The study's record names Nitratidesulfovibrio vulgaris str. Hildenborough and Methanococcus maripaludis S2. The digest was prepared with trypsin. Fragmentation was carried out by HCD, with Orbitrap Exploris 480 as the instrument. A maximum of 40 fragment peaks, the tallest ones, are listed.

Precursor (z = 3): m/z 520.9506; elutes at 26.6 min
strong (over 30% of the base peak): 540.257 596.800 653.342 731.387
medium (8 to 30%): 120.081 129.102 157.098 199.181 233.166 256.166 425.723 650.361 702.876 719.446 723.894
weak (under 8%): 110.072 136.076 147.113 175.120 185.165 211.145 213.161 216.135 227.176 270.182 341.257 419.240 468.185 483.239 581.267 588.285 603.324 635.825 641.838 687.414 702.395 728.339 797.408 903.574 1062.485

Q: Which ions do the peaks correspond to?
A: 596.800: y10²⁺, 653.342: y11²⁺, 731.387: y13²⁺, 540.257: y9²⁺, 425.723: y7²⁺, 702.876: y12²⁺, 129.102: a2, 256.166: b3, 157.098: b2, 120.081: Imm-F, 199.181: int(II-CO), 185.165: int(VI-CO), 1062.485: y9-NH3, 419.240: y3, 175.120: y1, 270.182: int(GVI), 483.239: y8²⁺, 588.285: y10-NH3²⁺, 213.161: int(VI), 227.176: int(II)

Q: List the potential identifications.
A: VGVIINDSMGRPFR, confident

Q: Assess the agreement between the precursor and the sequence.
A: The computed m/z is 520.9487; the error is therefore +3.7 ppm.

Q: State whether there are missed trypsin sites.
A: Missed sites: 0.

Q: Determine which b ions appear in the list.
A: b2 and b3.

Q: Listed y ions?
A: y1, y3, y7, y8, y9, y10, y11, y12 and y13.